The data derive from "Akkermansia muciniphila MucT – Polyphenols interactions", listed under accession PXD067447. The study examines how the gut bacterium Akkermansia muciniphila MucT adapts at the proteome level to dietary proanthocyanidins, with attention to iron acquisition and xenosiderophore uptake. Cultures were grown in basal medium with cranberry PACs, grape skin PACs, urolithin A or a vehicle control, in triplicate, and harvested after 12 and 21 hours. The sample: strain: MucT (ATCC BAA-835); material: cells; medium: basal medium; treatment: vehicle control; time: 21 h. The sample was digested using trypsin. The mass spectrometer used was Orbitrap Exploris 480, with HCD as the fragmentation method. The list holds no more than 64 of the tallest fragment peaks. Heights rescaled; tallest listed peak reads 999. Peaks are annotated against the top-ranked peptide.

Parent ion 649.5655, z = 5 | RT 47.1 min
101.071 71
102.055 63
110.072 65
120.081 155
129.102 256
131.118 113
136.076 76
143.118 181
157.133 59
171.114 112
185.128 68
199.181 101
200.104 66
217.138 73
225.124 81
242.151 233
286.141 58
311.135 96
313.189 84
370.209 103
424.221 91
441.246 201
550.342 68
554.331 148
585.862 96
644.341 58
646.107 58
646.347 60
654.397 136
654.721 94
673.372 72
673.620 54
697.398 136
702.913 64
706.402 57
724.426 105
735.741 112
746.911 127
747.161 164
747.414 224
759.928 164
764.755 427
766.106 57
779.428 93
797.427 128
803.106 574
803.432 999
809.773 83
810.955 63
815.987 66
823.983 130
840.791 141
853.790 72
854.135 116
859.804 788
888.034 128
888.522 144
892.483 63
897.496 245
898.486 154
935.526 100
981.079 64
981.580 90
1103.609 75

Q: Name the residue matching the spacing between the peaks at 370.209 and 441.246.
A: The difference is 71.037, which corresponds to alanine (A), residue mass 71.037.

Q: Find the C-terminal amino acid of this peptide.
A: R, that is, arginine.

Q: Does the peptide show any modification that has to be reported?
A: Negative.

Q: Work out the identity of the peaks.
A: {"550.342": "y9^2", "585.862": "y10^2 +A", "702.913": "y12^2 +SF", "759.928": "y13^2 +N", "823.983": "y14^2 +K", "888.034": "y15^2 +K", "981.079": "y17^2 +SV", "654.397": "y17^3", "697.398": "y18^3 +E", "735.741": "y19^3 +D", "764.755": "y20^3 +S", "803.106": "y21^3 +D", "840.791": "y22^3 +L", "859.804": "y23^3 +G", "897.496": "y24^3 +L", "242.151": "b2 +IQ", "370.209": "b3 +Q", "441.246": "b4 +A", "554.331": "b5 +L", "225.124": "b2-17", "424.221": "b4-17", "935.526": "b9-17", "143.118": "internal LG-28", "157.133": "internal AL-28", "171.114": "internal LG", "185.128": "internal AL", "200.104": "internal QA", "286.141": "internal GLD", "313.189": "internal QAL", "101.071": "immonium Q", "102.055": "immonium E", "120.081": "immonium F", "981.580": "y17^2 isotope"}

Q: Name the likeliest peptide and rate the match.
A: IQQALLGLDSDESVKKNSFAILQGLMRLR
Confidence in the match: 99%

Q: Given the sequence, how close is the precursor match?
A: By calculation the m/z is 649.5635, which means an error of +3.1 ppm.